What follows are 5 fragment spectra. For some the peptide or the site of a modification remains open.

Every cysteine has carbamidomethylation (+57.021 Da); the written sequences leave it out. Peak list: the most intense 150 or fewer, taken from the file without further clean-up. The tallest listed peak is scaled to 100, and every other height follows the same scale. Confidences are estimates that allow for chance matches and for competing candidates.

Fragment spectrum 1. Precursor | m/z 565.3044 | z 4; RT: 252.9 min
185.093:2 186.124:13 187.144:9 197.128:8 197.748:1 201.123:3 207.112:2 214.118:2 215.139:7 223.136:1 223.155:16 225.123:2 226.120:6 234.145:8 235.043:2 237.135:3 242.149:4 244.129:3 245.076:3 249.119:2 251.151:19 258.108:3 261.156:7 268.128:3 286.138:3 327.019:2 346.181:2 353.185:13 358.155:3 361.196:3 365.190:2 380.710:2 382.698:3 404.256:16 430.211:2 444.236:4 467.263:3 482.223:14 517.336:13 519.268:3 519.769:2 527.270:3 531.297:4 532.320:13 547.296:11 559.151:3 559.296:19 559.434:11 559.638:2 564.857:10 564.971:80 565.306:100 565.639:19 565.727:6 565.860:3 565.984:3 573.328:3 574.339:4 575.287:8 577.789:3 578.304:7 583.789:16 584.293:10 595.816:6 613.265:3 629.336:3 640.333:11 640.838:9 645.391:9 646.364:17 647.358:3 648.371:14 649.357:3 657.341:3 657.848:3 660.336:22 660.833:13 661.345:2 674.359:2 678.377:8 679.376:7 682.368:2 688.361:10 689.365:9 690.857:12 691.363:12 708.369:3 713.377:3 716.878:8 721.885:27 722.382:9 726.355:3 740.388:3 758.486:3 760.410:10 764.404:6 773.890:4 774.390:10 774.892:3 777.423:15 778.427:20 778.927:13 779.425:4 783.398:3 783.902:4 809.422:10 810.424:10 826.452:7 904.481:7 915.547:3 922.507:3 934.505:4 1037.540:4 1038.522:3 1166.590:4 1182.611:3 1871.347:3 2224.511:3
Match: NVVHQLSVTLEDLYNGATRK picked at isotope +1
Confidence: 90%
Modifications: none; Protein: DnaJ homolog subfamily A member 1 (DNAJA1, P31689)
Fragment assignments:
  778.427 b(7)
  646.364 y(6)
  404.256 y(3)
  583.789 y(10)++
  532.320 y(5)
  186.124 a(2)
  690.857 y(12)++
  691.363 y(12)++ 13C
  640.333 y(11)++
  760.410 b(7)-H2O
  809.422 y(7)
  584.293 y(10)++ 13C
  810.424 y(7) 13C
  640.838 y(11)++ 13C
  575.287 y(10)-NH3++
  578.304 b(5)
  904.481 y(16)++
  779.425 b(7) 13C
  1166.590 y(10)
  1037.540 y(9)
  783.902 y(14)++
  922.507 y(8)
  629.336 y(6)-NH3
  740.388 y(13)++
  519.268 y(9)++
  214.118 b(2)
  380.710 b(7)-H2O++
  674.359 b(6)-NH3
  365.190 internal VHQ
  519.769 y(9)++ 13C

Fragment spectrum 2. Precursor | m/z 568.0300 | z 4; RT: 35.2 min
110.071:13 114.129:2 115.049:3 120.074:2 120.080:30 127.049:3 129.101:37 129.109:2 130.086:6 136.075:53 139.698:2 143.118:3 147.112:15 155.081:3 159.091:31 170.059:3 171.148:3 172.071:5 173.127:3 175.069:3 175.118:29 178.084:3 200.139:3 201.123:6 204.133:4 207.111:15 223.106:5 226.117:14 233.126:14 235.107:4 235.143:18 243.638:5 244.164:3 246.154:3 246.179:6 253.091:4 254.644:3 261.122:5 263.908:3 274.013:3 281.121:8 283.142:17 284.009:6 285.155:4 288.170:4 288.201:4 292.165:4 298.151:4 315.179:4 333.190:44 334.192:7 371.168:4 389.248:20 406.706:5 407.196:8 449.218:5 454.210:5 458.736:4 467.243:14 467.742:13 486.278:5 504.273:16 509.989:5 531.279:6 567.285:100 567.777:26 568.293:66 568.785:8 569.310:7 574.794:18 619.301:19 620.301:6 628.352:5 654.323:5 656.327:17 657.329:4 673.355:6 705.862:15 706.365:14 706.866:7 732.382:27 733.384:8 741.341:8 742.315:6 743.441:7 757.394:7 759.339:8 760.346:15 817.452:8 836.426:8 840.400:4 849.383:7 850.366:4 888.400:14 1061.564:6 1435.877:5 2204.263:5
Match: YTHAANTVVYSSNKIDDTIR picked at isotope +1
Confidence: 70%
Runners-up: YTHAAN(+0.98)TVVYSSNKIDDTIR, probability 20%
A deamidated peptide is hard to tell from a heavier isotope of the unmodified one.
Protein: WD repeat-containing protein 82 (WDR82, Q6UXN9)
Fragment assignments (first sequence):
  136.075 Y immonium
  175.118 y(1)
  732.382 y(6)
  389.248 y(3)
  619.301 y(5)
  574.794 y(10)++
  656.327 y(11)++
  504.273 y(4)
  760.346 b(7) 13C
  705.862 y(12)++
  706.365 y(12)++ 13C
  110.071 H immonium
  759.339 b(7)
  733.384 y(6) 13C
  706.866 y(12)++ 13C2
  1061.564 y(9)
  531.279 y(9)++
  620.301 y(5) 13C
  742.315 b(7)-NH3
  243.638 y(4)-H2O++
  288.201 y(2)
  840.400 b(8)-H2O
  371.168 b(7)-H2O++

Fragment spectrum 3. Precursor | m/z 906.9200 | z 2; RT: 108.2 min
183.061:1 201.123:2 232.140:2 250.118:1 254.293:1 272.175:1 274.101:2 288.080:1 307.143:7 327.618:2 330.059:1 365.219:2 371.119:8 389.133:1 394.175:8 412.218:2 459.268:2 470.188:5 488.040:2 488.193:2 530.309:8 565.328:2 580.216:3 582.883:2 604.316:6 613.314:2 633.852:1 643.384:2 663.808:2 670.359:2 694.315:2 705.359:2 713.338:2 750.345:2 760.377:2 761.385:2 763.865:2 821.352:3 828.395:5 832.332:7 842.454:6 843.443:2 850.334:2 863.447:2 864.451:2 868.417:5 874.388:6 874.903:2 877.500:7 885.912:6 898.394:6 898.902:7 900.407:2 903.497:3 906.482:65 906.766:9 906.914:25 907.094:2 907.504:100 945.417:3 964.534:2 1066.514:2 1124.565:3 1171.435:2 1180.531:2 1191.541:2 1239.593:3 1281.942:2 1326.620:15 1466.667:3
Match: (+42.01)-DETVSDCSPHIANIGR
Confidence: 99%
Modifications: acetylation on the N-terminus; Protein: F-actin-capping protein subunit beta (CAPZB, P47756)
Fragment assignments:
  906.914 precursor++
  1326.620 y(12)
  530.309 y(5)
  877.500 y(8)
  898.902 precursor-NH3++ 13C
  898.394 precursor-NH3++
  828.395 y(15)++
  1239.593 y(11)
  1124.565 y(10)
  663.808 y(12)++
  232.140 y(2)
  643.384 y(6)
  964.534 y(9)
  459.268 y(4)
  713.338 y(13)++
  763.865 y(14)++

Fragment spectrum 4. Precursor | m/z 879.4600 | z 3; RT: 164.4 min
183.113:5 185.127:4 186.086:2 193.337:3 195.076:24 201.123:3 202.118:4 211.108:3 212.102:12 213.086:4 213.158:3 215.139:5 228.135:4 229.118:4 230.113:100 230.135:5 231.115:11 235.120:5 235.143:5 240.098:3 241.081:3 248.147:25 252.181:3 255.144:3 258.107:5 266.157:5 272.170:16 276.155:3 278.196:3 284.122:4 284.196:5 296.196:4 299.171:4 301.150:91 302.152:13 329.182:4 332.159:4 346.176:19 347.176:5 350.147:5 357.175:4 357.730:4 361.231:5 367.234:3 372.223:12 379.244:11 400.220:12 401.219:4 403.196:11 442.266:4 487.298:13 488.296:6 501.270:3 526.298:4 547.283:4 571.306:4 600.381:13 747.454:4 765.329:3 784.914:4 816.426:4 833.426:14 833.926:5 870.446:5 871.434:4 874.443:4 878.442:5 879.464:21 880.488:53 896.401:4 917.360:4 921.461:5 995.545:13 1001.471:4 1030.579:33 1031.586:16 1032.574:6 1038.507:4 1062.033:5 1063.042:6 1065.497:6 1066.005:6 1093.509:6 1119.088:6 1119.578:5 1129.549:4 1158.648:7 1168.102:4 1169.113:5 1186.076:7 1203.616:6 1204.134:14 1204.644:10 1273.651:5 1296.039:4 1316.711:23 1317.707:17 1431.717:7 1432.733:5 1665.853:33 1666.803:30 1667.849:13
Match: TQAVLTVQEPHDGTQPWFISKPR picked at isotope +1
Confidence: 90%
Modifications: none; Protein: Myosin light chain kinase, smooth muscle (MYLK, Q15746)
Fragment assignments:
  230.113 b(2)
  301.150 b(3)
  1665.853 y(14)
  1030.579 y(8)
  1316.711 y(11)
  1317.707 y(11) 13C
  1031.586 y(8) 13C
  272.170 y(2)
  833.426 y(14)++
  487.298 y(4)
  600.381 y(5)
  302.152 b(3) 13C
  212.102 b(2)-H2O
  400.220 b(4)
  372.223 a(4)
  231.115 b(2) 13C
  1431.717 y(12)
  1158.648 y(9)
  1203.616 y(21)++
  1062.033 y(18)++
  833.926 y(14)++ 13C
  350.147 internal PHD
  235.143 y(4)-H2O++
  215.139 internal LT
  183.113 internal TV-H2O
  235.120 internal PH
  258.107 internal QE
  284.196 internal AVL
  299.171 internal QAV
  228.135 internal VQ
  571.306 y(9)-NH3++
  747.454 y(6)
  213.086 b(2)-NH3
  1168.102 y(20)++
  284.122 b(3)-NH3
  329.182 internal TVQ
  357.175 internal VQE
  442.266 internal LTVQ
  401.219 b(4) 13C
  784.914 y(13)++
  202.118 a(2)
  213.158 internal VL
  201.123 internal TV
  240.098 internal QE-H2O
  255.144 y(2)-NH3

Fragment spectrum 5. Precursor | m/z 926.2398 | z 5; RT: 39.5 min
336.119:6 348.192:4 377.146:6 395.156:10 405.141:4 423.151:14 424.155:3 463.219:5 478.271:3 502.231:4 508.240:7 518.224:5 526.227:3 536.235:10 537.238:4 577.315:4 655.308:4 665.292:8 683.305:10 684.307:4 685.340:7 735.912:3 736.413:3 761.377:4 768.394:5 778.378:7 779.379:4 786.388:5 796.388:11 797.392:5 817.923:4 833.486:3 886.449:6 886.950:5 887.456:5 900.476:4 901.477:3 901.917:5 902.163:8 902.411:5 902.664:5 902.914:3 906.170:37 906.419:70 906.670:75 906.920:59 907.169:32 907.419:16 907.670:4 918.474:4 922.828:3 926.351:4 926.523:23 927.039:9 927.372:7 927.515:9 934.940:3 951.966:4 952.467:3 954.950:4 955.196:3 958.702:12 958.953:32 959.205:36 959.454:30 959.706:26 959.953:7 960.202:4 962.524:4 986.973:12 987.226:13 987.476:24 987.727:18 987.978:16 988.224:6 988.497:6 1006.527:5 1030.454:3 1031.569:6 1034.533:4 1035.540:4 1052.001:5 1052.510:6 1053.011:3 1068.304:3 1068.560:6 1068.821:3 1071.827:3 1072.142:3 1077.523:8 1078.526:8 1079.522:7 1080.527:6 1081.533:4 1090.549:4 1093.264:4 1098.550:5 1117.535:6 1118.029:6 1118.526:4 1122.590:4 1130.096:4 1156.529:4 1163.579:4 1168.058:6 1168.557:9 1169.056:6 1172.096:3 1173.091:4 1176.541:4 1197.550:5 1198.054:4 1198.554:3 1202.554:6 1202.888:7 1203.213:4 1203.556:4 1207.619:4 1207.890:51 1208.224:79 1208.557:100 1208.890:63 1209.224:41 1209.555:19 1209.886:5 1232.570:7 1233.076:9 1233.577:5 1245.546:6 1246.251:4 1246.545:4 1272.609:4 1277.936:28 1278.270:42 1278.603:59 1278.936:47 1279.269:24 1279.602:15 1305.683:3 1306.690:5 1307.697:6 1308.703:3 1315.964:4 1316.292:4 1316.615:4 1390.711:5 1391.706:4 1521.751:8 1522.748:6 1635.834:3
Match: FLSN(+0.98)GYIPIPGQQDKDNFQETMEAMHIMGFSHEEILSMLK
Confidence: 99%
Modifications: deamidation on N4; Protein: Myosin-10 (MYH10, P35580)
Fragment assignments:
  1208.557 y(31)+++ 13C2
  1208.224 y(31)+++ 13C
  1208.890 y(31)+++ 13C3
  1278.603 y(33)+++ 13C2
  1207.890 y(31)+++
  1278.936 y(33)+++ 13C3
  1278.270 y(33)+++ 13C
  1277.936 y(33)+++
  987.476 y(17)++
  987.978 y(17)++ 13C
  423.151 internal SN(+0.98)GY
  796.388 b(7)
  683.305 b(6)
  1168.557 y(20)++ 13C
  1233.076 y(21)++ 13C
  1521.751 y(13)
  665.292 b(6)-H2O
  778.378 b(7)-H2O
  1232.570 y(21)++
  1117.535 y(19)++
  1168.058 y(20)++
  886.449 y(15)++
  336.119 internal N(+0.98)GY
  1169.056 y(20)++ 13C2
  1118.029 y(19)++ 13C
  1522.748 y(13) 13C
  1052.510 y(18)++ 13C
  377.146 internal DNF
  1390.711 y(12)
  797.392 b(7) 13C
  1233.577 y(21)++ 13C2
  768.394 a(7)
  887.456 y(15)++ 13C2
  463.219 b(4)
  1006.527 b(9)
  886.950 y(15)++ 13C
  1197.550 b(21)++
  1052.001 y(18)++
  655.308 a(6)
  1198.054 b(21)++ 13C
  348.192 b(3)
  962.524 y(8)
  761.377 y(13)++
  779.379 b(7)-H2O 13C
  684.307 b(6) 13C
  951.966 y(16)++
  502.231 b(5)-H2O
  1391.706 y(12) 13C
  817.923 y(14)++
  1156.529 y(29)+++
  1118.526 y(19)++ 13C2
  952.467 y(16)++ 13C
  1053.011 y(18)++ 13C2
  1198.554 b(21)++ 13C2
  478.271 y(4)
  424.155 internal SN(+0.98)GY 13C
  833.486 y(7)
  526.227 internal PGQQD
  922.828 precursor-NH3^5

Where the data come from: The sample derives from Homo sapiens. Enzyme: trypsin. For these spectra the fragmentation method was HCD.